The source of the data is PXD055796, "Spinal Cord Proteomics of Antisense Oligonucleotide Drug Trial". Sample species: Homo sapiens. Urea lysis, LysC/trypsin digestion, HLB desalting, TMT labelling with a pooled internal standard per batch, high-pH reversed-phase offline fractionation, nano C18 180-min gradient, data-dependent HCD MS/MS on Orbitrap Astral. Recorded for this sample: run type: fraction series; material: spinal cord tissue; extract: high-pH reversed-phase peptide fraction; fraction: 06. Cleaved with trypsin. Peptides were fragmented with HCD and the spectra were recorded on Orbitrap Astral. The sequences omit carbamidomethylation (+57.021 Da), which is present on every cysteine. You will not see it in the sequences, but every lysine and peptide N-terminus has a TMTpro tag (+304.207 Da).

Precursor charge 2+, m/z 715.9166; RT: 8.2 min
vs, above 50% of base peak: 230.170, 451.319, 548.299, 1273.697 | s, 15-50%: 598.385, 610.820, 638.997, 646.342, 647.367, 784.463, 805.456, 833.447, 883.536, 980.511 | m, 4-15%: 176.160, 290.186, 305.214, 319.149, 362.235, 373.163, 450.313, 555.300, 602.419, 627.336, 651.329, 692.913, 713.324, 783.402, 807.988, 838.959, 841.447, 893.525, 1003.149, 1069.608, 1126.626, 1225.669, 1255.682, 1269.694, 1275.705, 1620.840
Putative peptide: GADVWFK
Confidence: confident, 99%
Lower-ranked matches: n/a
Modified residues: only the fixed ones; Molecular formula: C56[13C]14H105N11[15N]4O16; Calculated monoisotopic mass: 1429.8215 Da; Precursor error: -2.0 ppm; Matched intensity: 50%; Cleavages seen: 5 of 6; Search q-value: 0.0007; Organism: Homo sapiens; Measured neutral mass: 1429.819 Da; Order taken from the database: A2-D3
Fragment annotation:
451.319 y1 +K
598.385 y2 +F
784.463 y3 +W
883.536 y4 +V
1069.608 y6 +AD
362.235 b1 +G
548.299 b3 +AD
647.367 b4 +V
833.447 b5 +W
980.511 b6 +F
805.456 a5
305.214 whole tag